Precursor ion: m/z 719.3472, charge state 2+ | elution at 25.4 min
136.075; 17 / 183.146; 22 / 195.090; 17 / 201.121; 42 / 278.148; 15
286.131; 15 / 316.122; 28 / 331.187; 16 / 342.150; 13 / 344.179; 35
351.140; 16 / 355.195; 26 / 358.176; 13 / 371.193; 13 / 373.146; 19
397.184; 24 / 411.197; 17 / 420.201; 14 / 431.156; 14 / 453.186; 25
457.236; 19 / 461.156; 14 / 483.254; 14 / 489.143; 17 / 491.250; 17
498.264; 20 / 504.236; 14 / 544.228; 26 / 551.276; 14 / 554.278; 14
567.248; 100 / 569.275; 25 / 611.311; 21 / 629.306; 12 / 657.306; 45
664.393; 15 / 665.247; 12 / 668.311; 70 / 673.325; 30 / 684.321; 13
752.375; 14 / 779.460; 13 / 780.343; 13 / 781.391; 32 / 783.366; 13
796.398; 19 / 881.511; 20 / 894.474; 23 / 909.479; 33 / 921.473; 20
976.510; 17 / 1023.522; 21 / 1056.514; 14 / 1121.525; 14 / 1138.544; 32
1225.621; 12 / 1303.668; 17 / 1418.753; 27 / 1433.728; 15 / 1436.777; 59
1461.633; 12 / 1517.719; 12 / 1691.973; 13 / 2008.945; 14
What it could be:
1. DLADELITPQGHE - secure
Mods: none | Formula: C61H96N16O24 | Monoisotopic mass: 1436.6783 Da | Explained intensity: 36% | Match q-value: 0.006 | From protein: N-acetylglucosamine-1-phosphotransferase subunit gamma (GNPTG, Q9UJJ9) | Location: 194-206 | Protein's organism: Homo sapiens | Neutral mass: 1436.680 Da | Residues the ladder does not order: D1-A3, P9-Q10, G11-E13
Fragment assignments: y3 +GHE at 342.150, y5 +PQ at 567.248, y6 +T at 668.311, y7 +I at 781.391, y8 +L at 894.474, y9 +E at 1023.522, y10 +D at 1138.544, b5 at 544.228, b6 +L at 657.306, y4-17 at 453.186, y10-17 at 1121.525, b4-18 at 397.184, b7-18 at 752.375, a2 at 201.121, int PQGH at 420.201

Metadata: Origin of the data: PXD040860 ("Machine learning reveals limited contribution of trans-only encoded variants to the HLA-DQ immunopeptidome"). Sample source (organism): Homo sapiens. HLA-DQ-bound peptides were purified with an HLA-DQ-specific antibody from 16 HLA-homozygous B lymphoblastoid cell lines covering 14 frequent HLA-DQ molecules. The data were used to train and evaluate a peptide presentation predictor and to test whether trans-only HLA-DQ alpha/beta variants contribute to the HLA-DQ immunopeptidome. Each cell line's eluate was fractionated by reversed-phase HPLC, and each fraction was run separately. Conditions of this sample: run type: fraction series; strain: IHW09075; material: HLA-homozygous B lymphoblastoid cells; medium: RPMI with 15% fetal bovine serum and sodium pyruvate; extract: HLA-DQ-bound peptides (SPVL3 antibody affinity eluate); fraction: RP-HPLC fraction 21. The spectra come from peptides that were not subjected to protease digestion. Mass spectrometer: TripleTOF 5600.